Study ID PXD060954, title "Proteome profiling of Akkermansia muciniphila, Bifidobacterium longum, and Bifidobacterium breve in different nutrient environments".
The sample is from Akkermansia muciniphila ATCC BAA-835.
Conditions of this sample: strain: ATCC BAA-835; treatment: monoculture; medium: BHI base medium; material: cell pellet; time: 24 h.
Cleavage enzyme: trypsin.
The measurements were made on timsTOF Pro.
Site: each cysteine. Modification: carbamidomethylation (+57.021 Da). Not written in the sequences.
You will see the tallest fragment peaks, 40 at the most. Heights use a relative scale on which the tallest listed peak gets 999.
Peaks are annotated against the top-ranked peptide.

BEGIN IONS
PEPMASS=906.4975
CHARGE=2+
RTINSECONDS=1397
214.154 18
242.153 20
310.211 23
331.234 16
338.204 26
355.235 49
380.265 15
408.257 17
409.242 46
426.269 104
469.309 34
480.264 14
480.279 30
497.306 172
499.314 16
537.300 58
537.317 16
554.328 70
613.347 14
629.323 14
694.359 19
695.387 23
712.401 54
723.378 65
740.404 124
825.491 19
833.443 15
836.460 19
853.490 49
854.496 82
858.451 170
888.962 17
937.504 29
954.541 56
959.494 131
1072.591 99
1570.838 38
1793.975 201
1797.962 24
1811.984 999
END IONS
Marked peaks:
- 1811.984: precursor
- 497.306: b5
- 858.451: y8
- 959.494: y9
- 740.404: b7
- 426.269: b4
- 1072.591: y10
- 554.328: b6
- 723.378: b7-NH3
- 537.300: b6-NH3
- 954.541: b9
- 853.490: b8
- 355.235: b3
- 409.242: b4-NH3
- 1570.838: y15
- 469.309: a5
- 480.279: b5-NH3
- 937.504: b9-NH3
- 338.204: b3-NH3
- 242.153: b2
- 836.460: b8-NH3
- 825.491: a8
- 214.154: a2
- 408.257: b4-H2O
- 331.234: y3
- 480.264: y9^2
Candidate: QLLAAGWLTPEETAALK (very high, 99%)
Modified residues: none; Precursor error: -1.4 ppm; Intensity explained: 82%; Bond coverage: 9 of 16; Species: Akkermansia muciniphila; Precursor neutral mass: 1810.980 Da